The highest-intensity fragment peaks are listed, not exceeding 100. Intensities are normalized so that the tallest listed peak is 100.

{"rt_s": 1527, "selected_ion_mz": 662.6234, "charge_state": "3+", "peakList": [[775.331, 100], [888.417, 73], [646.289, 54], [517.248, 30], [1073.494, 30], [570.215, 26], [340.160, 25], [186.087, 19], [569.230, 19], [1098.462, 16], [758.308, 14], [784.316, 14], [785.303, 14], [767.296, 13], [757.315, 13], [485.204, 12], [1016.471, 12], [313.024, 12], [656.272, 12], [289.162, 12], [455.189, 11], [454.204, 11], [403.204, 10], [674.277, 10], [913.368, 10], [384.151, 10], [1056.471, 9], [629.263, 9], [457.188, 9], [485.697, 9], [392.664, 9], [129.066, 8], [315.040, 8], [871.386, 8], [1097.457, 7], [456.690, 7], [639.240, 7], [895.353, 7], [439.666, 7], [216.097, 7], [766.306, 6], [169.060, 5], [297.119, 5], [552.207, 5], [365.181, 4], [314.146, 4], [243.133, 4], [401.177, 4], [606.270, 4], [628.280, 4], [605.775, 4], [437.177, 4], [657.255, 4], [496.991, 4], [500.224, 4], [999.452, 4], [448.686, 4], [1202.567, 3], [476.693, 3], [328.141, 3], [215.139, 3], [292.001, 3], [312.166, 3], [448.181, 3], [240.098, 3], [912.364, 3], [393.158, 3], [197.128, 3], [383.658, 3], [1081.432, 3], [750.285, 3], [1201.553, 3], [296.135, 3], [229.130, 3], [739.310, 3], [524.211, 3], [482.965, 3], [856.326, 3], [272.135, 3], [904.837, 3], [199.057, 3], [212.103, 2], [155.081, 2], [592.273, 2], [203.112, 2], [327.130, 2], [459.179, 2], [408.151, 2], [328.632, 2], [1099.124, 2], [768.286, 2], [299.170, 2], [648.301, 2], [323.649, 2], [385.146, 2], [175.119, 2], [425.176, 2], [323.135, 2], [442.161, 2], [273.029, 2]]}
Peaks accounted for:
- 175.119: y1 +R
- 289.162: y2 +N
- 403.204: y3 +N
- 517.248: y4 +N
- 646.289: y5 +E
- 323.649: y5(2+)
- 775.331: y6 +E
- 888.417: y7 +L
- 1016.471: y8 +Q
- 1073.494: y9 +G
- 1201.553: y10 +Q
- 155.081: b2 +PG
- 212.103: b3 +G
- 340.160: b4 +Q
- 455.189: b5 +N[Deamidated]
- 570.215: b6 +D
- 785.303: b8 +SQ
- 913.368: b9 +Q
- 272.135: y2-17
- 500.224: y4-17
- 628.280: y5-18
- 629.263: y5-17
- 757.315: y6-18
- 758.308: y6-17
- 871.386: y7-17
- 999.452: y8-17
- 1056.471: y9-17
- 592.273: y10-18(2+)
- 323.135: b4-17
- 437.177: b5-18
- 552.207: b6-18
- 639.240: b7-18
- 767.296: b8-18
- 768.286: b8-17
- 895.353: b9-18
- 312.166: a4
- 186.087: internal GQ
- 215.139: internal LE-28
- 216.097: internal SQ
- 243.133: internal LE
- 299.170: internal GQL
- 314.146: internal QQG
- 401.177: internal SQQG
Proposed peptides:
* PGGQN[Deamidated]DSQQGQLEENNNR: more likely than not, 80%
* PGGQNDSQ[Deamidated]QGQLEENNNR: less likely, 15%
The doubt is over which residue is modified.
Taxon: Homo sapiens

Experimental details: Source species: Homo sapiens. Enzyme used for proteolysis: trypsin. The data were collected using HCD fragmentation.